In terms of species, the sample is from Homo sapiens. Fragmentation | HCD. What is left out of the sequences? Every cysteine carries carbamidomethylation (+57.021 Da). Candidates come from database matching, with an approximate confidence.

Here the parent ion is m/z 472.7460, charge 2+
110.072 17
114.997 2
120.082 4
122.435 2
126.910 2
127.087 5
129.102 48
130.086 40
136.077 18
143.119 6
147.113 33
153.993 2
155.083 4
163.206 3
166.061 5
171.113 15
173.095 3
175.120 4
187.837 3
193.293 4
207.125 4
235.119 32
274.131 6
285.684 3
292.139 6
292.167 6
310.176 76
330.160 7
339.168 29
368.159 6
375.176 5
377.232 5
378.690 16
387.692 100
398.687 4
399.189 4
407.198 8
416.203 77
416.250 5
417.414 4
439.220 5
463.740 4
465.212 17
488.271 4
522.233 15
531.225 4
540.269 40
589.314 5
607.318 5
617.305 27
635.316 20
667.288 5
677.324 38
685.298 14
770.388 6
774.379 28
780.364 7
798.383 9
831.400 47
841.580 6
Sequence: LGPHTEYK
Chance of being right: 99%
Modifications: none; Calculated monoisotopic mass: 943.4763 Da; Precursor error: +1.2 ppm; Intensity explained: 87%; Bond coverage: 7 of 7; Species: Homo sapiens; Precursor neutral mass: 943.477 Da
Marked peaks: 110.072 imm. H; 127.087 int GP-28; 129.102 y1-18; 130.086 y1-17; 136.077 imm. Y; 143.119 a2; 147.113 y1; 155.083 int GP; 171.113 b2; 207.125 int PH-28; 235.119 int PH; 292.139 int GPH; 292.167 y2-18; 310.176 y2; 330.160 y5-18^2; 339.168 y5^2; 368.159 int HTE; 378.690 y6-18^2; 387.692 y6^2; 407.198 y7-18^2; 416.203 y7^2; 439.220 y3; 463.740 precursor-18^2; 465.212 int PHTE; 540.269 y4; 607.318 a6; 617.305 b6-18; 635.316 b6; 677.324 y5; 770.388 a7; 774.379 y6; 780.364 b7-18; 798.383 b7; 831.400 y7